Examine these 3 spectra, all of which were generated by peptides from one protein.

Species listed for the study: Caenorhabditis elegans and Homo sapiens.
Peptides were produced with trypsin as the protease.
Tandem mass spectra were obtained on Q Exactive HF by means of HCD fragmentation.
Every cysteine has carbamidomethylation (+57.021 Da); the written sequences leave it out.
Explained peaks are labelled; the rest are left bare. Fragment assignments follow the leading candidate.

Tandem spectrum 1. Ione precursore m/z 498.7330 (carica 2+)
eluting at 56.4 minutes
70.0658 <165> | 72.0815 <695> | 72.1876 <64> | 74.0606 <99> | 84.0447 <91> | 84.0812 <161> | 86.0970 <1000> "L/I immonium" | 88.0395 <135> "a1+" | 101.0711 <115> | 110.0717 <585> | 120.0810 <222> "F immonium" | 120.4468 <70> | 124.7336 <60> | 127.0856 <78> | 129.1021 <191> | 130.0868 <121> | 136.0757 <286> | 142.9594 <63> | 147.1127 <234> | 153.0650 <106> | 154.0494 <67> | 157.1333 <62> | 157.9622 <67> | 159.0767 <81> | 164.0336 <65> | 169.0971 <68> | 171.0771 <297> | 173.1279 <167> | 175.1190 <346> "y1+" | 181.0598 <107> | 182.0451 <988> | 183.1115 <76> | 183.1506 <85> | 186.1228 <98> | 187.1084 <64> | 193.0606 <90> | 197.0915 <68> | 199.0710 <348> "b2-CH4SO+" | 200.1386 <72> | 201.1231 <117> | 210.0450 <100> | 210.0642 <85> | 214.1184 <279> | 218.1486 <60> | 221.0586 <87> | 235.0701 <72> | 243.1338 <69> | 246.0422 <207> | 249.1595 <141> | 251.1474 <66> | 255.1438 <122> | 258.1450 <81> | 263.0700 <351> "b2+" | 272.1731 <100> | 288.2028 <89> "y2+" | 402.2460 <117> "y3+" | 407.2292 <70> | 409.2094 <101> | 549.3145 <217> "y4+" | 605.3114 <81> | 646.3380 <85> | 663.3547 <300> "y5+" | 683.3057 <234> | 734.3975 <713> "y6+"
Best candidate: DM[Oxidation]ANFNIR - 99%

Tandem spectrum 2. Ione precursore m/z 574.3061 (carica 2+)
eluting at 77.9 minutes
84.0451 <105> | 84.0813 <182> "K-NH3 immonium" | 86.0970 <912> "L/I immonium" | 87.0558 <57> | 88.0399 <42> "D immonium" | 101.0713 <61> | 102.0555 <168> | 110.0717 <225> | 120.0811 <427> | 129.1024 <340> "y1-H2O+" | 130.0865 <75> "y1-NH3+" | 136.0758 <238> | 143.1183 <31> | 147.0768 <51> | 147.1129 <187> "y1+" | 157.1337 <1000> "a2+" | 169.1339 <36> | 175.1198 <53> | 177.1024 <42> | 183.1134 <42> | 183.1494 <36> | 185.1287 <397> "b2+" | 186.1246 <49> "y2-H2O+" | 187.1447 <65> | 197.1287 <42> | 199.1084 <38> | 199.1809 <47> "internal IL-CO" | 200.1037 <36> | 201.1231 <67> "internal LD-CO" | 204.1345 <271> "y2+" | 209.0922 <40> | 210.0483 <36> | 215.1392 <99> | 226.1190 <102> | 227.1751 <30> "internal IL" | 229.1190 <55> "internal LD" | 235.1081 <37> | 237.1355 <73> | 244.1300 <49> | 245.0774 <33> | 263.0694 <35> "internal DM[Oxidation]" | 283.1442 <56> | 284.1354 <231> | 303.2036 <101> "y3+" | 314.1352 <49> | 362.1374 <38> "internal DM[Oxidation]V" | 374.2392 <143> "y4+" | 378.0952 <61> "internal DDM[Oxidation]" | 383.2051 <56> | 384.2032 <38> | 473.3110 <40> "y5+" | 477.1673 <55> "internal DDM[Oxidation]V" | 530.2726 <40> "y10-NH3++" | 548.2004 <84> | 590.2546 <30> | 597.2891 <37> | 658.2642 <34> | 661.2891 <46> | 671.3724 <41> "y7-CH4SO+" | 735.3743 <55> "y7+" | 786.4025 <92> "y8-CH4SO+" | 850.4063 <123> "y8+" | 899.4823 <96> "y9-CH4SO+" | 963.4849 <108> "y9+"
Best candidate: AILDDM[Oxidation]VAVGK - 99%

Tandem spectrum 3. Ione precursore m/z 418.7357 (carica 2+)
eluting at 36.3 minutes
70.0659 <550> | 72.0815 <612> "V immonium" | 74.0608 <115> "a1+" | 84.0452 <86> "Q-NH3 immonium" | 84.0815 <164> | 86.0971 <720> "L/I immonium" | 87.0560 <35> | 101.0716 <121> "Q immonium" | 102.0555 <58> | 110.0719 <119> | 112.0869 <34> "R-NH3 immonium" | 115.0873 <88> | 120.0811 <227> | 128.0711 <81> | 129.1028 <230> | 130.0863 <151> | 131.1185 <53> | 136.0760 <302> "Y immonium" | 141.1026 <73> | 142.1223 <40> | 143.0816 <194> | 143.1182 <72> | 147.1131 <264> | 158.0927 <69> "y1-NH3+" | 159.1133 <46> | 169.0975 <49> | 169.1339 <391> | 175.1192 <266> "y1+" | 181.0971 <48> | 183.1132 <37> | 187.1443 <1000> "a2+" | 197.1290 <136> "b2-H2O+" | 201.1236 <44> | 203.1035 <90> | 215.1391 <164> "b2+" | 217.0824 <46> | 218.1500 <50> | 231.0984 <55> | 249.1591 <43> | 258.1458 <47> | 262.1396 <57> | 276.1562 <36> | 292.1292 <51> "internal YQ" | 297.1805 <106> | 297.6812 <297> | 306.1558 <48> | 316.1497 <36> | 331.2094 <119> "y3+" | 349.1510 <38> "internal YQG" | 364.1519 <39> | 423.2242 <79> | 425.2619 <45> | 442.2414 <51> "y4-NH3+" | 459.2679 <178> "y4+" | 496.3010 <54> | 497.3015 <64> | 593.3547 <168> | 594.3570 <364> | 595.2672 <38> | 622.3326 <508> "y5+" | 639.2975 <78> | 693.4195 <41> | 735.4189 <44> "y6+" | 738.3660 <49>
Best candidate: TLYQGVR - 95%

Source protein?
Long-chain-fatty-acid--CoA ligase (acs-13, V6CLI5, Caenorhabditis elegans).

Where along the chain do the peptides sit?
TLYQGVR (117-123), DMANFNIR (429-436), AILDDMVAVGK (662-672).

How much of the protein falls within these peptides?
Sequence coverage: 26/726 residues, 4%.